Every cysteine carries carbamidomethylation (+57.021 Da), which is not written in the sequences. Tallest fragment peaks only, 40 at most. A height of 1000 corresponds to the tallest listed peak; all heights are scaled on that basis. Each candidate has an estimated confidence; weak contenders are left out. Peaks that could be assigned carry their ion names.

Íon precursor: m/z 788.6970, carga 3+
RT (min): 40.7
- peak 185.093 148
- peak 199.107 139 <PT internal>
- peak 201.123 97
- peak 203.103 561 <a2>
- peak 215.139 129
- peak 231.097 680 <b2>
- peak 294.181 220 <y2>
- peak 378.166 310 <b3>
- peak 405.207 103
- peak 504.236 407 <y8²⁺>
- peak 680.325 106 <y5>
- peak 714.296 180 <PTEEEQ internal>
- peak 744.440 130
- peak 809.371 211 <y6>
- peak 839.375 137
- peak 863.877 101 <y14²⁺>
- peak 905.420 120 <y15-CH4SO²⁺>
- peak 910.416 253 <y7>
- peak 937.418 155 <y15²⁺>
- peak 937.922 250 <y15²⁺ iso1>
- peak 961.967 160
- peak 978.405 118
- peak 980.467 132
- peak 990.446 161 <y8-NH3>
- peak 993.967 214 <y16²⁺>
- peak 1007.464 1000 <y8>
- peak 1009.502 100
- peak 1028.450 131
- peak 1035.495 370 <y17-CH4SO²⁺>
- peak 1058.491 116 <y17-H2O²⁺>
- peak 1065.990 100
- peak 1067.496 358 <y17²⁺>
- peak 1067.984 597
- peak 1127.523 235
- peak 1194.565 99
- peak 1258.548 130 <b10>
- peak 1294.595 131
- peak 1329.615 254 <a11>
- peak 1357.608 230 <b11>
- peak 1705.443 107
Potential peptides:
- TEFLFM(ox)DRDSVPTEEEQFK [firm]
Modified residues: oxidation on M6; Formula: C104H154N24O37S; Monoisotopic mass: 2363.0627 Da; Bond coverage: 10 of 18; Species: Anaerostipes caccae; Precursor neutral mass: 2363.069 Da

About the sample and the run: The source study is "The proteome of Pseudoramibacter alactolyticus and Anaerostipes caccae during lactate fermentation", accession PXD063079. Species in the dataset: Anaerostipes caccae and Pseudoramibacter alactolyticus. Proteomics of the chain-elongating bacteria Pseudoramibacter alactolyticus and Anaerostipes caccae grown on lactate with added acetate. For P. alactolyticus, the effect of leaving out acetate on the soluble proteome was also tested by comparing cultures grown on lactate with and without acetate. Proteins were proteolysed with trypsin. MS/MS on Q Exactive, fragmentation by HCD.